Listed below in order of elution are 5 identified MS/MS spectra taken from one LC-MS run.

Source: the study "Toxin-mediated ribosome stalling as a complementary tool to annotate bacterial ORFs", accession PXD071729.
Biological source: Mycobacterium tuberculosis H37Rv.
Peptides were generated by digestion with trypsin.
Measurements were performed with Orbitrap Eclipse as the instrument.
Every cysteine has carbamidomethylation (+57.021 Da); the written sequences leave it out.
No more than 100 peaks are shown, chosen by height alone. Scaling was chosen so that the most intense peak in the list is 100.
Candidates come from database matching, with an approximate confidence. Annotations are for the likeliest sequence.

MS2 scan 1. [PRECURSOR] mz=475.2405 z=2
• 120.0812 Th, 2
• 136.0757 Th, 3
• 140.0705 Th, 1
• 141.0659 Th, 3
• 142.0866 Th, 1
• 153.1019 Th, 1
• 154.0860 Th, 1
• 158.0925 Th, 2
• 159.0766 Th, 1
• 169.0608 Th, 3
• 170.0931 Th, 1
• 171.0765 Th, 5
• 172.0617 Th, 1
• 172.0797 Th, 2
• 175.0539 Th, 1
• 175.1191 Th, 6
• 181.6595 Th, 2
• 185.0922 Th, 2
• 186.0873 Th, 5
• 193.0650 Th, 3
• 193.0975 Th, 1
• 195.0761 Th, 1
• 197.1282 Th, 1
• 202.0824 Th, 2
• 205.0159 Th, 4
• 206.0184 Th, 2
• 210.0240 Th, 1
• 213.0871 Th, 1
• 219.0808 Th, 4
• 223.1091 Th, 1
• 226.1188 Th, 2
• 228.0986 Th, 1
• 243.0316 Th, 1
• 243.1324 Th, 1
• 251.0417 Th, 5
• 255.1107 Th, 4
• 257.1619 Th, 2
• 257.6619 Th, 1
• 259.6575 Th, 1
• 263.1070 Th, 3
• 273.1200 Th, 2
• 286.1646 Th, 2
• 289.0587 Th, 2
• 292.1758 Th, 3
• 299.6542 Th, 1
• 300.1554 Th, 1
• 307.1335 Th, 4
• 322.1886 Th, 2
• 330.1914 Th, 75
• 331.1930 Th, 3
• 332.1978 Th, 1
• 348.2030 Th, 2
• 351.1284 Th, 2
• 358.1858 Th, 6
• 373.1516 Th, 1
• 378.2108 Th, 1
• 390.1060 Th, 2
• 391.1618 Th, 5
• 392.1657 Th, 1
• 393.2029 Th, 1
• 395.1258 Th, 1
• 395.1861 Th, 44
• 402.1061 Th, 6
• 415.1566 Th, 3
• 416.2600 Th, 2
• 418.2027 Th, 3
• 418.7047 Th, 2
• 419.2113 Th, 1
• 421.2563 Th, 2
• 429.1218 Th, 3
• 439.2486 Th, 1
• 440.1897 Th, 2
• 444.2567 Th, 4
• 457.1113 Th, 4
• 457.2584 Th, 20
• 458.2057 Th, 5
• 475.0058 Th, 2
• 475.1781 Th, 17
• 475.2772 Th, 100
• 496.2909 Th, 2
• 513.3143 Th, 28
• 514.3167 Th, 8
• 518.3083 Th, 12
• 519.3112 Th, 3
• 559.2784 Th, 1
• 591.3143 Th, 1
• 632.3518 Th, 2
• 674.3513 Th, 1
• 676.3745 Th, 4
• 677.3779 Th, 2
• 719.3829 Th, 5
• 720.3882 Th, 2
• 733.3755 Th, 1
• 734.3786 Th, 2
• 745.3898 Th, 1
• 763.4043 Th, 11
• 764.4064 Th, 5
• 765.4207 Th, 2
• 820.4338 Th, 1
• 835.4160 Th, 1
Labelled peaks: 175.1191 [y1]; 322.1886 [y2]; 421.2563 [y3]; 518.3083 [y4]; 259.6575 [y4 2+]; 632.3518 [y5]; 719.3829 [y6]; 820.4338 [y7]; 158.0925 [y1-NH3]; 213.0871 [b2-H2O]; 120.0812 [F immonium]; 519.3112 [y4 M+1]; 720.3882 [y6 M+1]
Best match: ETSNPVFR
Conf.: 0.90
PTMs: none; Error: -0.1 ppm; Order not fixed by the main ion series: none
Probable co-eluting peptide: ANSYPQLR (2+, m/z 474.75): 186.0873 [b2]; 273.1200 [b3]; 416.2600 [y3]; 513.3143 [y4]; 676.3745 [y5]

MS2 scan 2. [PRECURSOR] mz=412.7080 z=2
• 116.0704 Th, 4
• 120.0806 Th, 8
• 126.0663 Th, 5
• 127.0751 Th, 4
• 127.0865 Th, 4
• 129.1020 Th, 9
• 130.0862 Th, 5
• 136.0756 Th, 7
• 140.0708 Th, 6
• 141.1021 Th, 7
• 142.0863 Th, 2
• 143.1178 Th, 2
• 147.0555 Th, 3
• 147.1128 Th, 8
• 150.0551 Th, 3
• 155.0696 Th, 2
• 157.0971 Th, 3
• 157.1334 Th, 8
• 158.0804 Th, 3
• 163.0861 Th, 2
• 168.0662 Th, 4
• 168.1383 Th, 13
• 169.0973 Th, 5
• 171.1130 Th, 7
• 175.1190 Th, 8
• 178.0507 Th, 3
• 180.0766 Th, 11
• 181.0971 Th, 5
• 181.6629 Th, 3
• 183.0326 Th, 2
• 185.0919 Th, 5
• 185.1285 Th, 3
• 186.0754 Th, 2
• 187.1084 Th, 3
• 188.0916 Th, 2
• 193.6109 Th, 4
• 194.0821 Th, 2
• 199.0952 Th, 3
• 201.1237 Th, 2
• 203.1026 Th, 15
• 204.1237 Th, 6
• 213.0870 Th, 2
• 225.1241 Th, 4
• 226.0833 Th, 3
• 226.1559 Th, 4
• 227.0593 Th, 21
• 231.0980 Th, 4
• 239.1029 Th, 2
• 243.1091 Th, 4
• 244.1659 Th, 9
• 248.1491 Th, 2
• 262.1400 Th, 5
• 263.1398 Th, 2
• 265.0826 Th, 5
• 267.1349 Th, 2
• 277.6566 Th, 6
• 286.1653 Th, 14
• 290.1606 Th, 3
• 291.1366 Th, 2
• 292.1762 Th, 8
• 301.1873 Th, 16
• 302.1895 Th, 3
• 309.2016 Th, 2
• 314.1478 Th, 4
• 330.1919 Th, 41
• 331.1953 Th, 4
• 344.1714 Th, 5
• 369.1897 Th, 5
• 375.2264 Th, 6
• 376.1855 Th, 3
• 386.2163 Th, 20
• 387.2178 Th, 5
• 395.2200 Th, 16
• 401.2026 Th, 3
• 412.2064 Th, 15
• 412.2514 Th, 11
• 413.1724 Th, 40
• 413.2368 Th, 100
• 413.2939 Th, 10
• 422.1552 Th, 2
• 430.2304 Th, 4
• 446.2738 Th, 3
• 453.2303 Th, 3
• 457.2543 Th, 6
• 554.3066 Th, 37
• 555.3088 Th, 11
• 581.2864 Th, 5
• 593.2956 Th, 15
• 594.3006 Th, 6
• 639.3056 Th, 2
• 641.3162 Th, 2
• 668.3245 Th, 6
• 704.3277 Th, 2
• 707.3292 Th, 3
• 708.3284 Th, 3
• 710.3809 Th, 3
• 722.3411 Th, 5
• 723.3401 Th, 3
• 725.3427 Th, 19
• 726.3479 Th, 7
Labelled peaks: 175.1190 [y1]; 453.2303 [y3]; 581.2864 [y5]; 668.3245 [y6]; 725.3427 [y7]; 157.0971 [b2]; 707.3292 [y7-H2O]; 129.1020 [a2]; 120.0806 [F immonium]; 708.3284 [y7-H2O M+1]; 726.3479 [y7 M+1]
Best match: VGSGAFMR
Conf.: 0.90
PTMs: none; Error: +0.5 ppm; Order not fixed by the main ion series: G4-A5, F6-M7
Probable co-eluting peptide: TEYEGPK (2+, m/z 412.20): 147.1128 [y1]; 231.0980 [b2]; 244.1659 [y2]; 301.1873 [y3]; 430.2304 [y4]; 593.2956 [y5]; 722.3411 [y6]

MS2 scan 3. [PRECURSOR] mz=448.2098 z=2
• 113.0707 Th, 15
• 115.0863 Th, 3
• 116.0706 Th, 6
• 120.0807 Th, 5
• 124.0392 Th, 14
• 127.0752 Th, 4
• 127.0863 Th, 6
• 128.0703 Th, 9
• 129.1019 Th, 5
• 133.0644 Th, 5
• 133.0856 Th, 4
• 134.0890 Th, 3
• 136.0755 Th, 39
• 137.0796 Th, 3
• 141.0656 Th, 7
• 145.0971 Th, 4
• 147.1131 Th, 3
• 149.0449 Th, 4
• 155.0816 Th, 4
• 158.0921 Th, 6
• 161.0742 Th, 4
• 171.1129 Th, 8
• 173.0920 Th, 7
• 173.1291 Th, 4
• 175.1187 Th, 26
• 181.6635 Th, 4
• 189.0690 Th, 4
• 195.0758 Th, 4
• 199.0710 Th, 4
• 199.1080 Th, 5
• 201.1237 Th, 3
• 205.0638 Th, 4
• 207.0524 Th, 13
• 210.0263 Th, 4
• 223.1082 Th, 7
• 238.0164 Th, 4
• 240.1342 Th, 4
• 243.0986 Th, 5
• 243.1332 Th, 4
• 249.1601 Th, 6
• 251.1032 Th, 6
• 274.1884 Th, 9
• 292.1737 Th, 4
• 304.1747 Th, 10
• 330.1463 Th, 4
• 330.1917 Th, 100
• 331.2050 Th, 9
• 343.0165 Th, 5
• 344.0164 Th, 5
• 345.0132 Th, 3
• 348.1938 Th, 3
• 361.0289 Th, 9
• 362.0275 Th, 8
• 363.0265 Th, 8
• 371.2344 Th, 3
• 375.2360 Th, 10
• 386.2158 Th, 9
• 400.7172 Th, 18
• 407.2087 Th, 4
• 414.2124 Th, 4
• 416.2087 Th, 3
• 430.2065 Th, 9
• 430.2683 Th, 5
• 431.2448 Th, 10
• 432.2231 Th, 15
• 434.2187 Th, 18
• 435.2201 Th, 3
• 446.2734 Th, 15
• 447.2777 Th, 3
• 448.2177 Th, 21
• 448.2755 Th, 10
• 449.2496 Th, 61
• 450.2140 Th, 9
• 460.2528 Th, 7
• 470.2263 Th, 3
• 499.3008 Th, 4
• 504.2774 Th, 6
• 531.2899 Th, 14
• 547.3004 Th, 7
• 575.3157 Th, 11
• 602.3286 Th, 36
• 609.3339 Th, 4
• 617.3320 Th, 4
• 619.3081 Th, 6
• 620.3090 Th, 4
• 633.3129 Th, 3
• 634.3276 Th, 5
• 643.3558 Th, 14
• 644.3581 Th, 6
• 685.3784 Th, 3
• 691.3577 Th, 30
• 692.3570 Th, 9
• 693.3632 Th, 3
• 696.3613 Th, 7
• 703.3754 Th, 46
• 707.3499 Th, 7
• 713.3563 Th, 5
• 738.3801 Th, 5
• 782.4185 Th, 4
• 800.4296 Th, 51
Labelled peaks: 175.1187 [y1]; 434.2187 [y4]; 547.3004 [y5]; 634.3276 [y6]; 691.3577 [y7]; 205.0638 [b2]; 158.0921 [y1-NH3]; 416.2087 [y4-H2O]; 141.0656 [b2-CH4SO]; 435.2201 [y4 M+1]; 692.3570 [y7 M+1]; 693.3632 [y7 M+2]
Best match: GM(+15.99)GSLGAMR
Conf.: 0.90
PTMs: oxidation on M2; Error: -0.1 ppm; Order not fixed by the main ion series: G1-M2, G6-M8
Probable co-eluting peptide: EASYASLR (2+, m/z 448.73): 375.2360 [y3]; 446.2734 [y4]; 609.3339 [y5]; 696.3613 [y6]

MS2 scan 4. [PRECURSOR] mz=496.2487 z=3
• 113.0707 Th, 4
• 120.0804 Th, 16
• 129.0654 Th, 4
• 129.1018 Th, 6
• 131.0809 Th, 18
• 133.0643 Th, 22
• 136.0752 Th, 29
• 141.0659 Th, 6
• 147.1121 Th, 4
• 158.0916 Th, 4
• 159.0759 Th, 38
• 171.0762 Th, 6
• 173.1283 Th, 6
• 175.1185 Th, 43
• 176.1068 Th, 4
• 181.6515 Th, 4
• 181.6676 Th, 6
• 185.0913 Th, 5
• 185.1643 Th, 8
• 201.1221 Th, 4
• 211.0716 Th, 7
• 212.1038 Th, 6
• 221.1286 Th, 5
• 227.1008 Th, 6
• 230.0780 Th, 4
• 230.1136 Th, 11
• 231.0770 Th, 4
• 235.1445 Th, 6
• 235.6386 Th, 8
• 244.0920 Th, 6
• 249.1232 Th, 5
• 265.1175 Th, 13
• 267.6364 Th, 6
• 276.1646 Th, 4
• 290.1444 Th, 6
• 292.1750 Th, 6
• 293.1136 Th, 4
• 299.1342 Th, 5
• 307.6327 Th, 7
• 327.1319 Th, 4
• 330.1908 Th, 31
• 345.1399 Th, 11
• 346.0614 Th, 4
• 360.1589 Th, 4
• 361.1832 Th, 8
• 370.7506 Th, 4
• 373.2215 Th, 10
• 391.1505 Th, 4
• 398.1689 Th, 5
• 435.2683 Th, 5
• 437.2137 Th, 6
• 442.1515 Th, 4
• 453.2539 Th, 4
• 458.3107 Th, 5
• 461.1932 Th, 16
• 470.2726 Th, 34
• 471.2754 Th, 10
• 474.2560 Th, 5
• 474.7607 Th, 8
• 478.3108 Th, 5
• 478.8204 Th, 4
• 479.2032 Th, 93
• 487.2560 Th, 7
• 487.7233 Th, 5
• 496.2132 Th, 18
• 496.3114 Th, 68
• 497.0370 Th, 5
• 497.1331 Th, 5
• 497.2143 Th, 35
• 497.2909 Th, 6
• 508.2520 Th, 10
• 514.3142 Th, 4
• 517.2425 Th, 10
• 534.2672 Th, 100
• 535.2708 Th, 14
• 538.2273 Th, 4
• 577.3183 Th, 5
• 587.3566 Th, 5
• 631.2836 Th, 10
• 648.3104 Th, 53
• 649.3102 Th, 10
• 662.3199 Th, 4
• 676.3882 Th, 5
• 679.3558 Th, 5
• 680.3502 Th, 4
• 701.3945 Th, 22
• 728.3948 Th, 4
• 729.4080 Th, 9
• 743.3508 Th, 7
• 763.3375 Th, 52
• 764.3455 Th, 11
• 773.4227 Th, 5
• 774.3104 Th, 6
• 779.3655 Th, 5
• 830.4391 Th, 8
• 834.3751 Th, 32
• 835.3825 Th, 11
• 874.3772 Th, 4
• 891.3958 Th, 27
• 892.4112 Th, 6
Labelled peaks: 175.1185 [y1]; 276.1646 [y2]; 373.2215 [y3]; 470.2726 [y4]; 235.6386 [y4 2+]; 159.0759 [b2]; 158.0916 [y1-NH3]; 141.0659 [b2-H2O]; 538.2273 [b6-H2O]; 131.0809 [a2]; 136.0752 [Y immonium]; 471.2754 [y4 M+1]
Best match: ASGPQDYANIPPTR
Conf.: 0.90
PTMs: none; Error: +2.1 ppm; Order not fixed by the main ion series: A1-S2, G3-I10
Probable co-eluting peptide: TGADNPFDR (2+, m/z 496.73): 230.1136 [b3]; 290.1444 [y2]; 345.1399 [b4]; 437.2137 [y3]; 534.2672 [y4]; 648.3104 [y5]; 763.3375 [y6]; 834.3751 [y7]; 891.3958 [y8]

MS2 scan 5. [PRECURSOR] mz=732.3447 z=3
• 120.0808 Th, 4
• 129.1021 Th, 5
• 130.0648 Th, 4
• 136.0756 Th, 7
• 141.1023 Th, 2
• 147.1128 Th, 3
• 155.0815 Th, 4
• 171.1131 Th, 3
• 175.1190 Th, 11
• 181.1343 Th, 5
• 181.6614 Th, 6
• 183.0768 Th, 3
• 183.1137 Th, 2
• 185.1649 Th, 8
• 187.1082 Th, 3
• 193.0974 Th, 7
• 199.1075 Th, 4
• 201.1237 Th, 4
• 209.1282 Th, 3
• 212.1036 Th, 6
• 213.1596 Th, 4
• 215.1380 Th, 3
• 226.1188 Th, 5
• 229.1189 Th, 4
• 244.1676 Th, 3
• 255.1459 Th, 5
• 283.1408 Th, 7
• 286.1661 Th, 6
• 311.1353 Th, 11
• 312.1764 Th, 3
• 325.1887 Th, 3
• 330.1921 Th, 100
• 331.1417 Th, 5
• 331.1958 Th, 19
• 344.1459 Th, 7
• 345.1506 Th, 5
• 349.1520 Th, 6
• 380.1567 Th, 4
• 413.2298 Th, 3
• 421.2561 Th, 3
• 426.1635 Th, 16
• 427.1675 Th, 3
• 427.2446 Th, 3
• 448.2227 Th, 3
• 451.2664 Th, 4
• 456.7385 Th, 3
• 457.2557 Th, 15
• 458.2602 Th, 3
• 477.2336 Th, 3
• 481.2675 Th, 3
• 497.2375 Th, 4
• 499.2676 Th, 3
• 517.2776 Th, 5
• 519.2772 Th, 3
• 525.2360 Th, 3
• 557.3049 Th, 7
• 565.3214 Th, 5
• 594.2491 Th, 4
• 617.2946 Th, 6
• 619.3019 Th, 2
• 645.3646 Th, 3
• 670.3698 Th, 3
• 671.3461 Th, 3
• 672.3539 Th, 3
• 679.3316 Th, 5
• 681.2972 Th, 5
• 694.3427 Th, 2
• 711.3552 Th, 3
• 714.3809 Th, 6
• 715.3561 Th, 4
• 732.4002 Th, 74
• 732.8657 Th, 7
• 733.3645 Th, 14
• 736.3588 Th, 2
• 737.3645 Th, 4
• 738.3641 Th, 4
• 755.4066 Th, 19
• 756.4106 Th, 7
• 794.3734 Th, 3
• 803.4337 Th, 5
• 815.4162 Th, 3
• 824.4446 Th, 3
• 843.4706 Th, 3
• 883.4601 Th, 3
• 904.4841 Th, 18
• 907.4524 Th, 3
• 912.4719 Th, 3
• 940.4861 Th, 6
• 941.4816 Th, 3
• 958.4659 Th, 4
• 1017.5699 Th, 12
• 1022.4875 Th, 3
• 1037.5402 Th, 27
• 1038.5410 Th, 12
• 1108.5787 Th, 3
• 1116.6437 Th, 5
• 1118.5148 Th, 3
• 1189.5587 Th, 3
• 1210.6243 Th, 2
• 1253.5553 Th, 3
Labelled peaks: 175.1190 [y1]; 557.3049 [y5]; 755.4066 [y7]; 883.4601 [y9]; 940.4861 [y10]; 1037.5402 [y11]; 519.2772 [y11 2+]; 1108.5787 [y12]; 183.0768 [b2]; 311.1353 [b3]; 426.1635 [b4]; 525.2360 [b5]; 594.2491 [b6-H2O]; 155.0815 [a2]; 283.1408 [a3]; 497.2375 [a5]; 212.1036 [internal PGG]; 226.1188 [internal APG]; 331.1417 [internal SWG]; 427.1675 [b4 M+1]; 756.4106 [y7 M+1]; 941.4816 [y10 M+1]; 1038.5410 [y11 M+1]
Best match: (-17.03)-QAQDVSWGMTAPGGAPTPVADR
Conf.: 0.99
PTMs: cyclisation to pyroglutamate on the N-terminus; Error: +0.4 ppm; Order not fixed by the main ion series: Q1-A2, S6-T10, G14-A15, P16-T17, P18-D21